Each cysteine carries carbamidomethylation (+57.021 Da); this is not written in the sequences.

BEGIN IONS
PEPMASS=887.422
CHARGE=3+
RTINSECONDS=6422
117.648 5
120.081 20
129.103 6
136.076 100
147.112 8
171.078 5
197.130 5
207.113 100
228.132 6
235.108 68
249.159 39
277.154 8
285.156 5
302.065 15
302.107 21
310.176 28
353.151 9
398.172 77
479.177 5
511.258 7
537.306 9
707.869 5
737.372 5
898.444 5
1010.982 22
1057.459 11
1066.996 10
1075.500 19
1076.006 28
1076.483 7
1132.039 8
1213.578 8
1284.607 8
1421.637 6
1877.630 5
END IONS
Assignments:
147.112: y1+
310.176: y2+
537.306: y4+
1057.459: y9+
1284.607: y11+
1421.637: y12+
1010.982: y18++
1075.500: y19++
1132.039: y20++
1213.578: y21++
235.108: b2+
398.172: b3+
511.258: b4+
129.103: y1-H2O+
1066.996: y19-NH3++
207.113: a2+
228.132: internal LN
249.159: internal YI-CO
277.154: internal YI
285.156: internal GLN
120.081: imm F
136.076: imm Y
1076.006: y19++ iso1
ID: SFYIEGLNLMAHNLCSGTDNIYK
Estimated confidence: 90%
Cleavages seen: 10 of 22 | Measured neutral mass: 2659.244 Da

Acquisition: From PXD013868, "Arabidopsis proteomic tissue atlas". Sample source (organism): Arabidopsis thaliana. Sample details: strain: Columbia-0; genotype: wild type. enzyme=trypsin. Mass spectrometer: Q Exactive HF. Fragmentation method: HCD.